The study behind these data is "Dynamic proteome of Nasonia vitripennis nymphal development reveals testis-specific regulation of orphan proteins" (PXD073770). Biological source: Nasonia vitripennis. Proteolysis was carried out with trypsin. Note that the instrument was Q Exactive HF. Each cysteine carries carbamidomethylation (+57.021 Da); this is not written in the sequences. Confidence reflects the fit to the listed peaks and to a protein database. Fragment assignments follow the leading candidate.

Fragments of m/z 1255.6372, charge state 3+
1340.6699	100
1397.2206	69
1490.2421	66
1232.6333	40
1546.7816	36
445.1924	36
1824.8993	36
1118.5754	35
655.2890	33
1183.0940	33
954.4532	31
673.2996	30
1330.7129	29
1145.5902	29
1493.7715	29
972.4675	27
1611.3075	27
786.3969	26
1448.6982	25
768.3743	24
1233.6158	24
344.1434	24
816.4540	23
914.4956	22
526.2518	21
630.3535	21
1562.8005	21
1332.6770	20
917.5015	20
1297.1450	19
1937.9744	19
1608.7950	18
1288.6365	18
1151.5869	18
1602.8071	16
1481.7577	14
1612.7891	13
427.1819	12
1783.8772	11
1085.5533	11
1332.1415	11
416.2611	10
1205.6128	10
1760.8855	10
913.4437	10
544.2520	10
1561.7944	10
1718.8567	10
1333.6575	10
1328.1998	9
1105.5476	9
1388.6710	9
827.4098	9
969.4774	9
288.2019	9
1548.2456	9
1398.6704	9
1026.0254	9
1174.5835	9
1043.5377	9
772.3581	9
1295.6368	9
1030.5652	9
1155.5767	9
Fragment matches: 344.14 -> int. VED; 427.18 -> b4-H2O; 445.19 -> b4; 526.25 -> b5-H2O; 544.25 -> b5; 630.35 -> y5; 655.29 -> b6-H2O; 673.30 -> b6; 768.37 -> b7-H2O; 786.40 -> b7; 816.45 -> y7; 917.50 -> y8; 954.45 -> b8-H2O; 969.48 -> y17²⁺; 972.47 -> b8; 1026.03 -> y18²⁺; 1085.55 -> b9; 1118.58 -> y20²⁺; 1174.58 -> y21-NH3²⁺; 1183.09 -> y21²⁺; 1232.63 -> y22²⁺; 1288.64 -> y23-NH3²⁺; 1297.15 -> y23²⁺; 1330.71 -> y12; 1332.14 -> y24-NH3²⁺; 1340.67 -> y24²⁺; 1388.67 -> y25-NH3²⁺; 1397.22 -> y25²⁺; 1481.76 -> y26-NH3²⁺; 1490.24 -> y26²⁺; 1493.77 -> y13; 1546.78 -> y27²⁺; 1602.81 -> y28-NH3²⁺; 1608.80 -> y14; 1611.31 -> y28²⁺; 1824.90 -> y16; 1937.97 -> y17
What it could be: {"TVEDVELWLSEVEGQLLSEDYGKDLTSVQNLQK": "good"}
Modifications: none
Intensity explained: 74%
Bond coverage: 19 of 32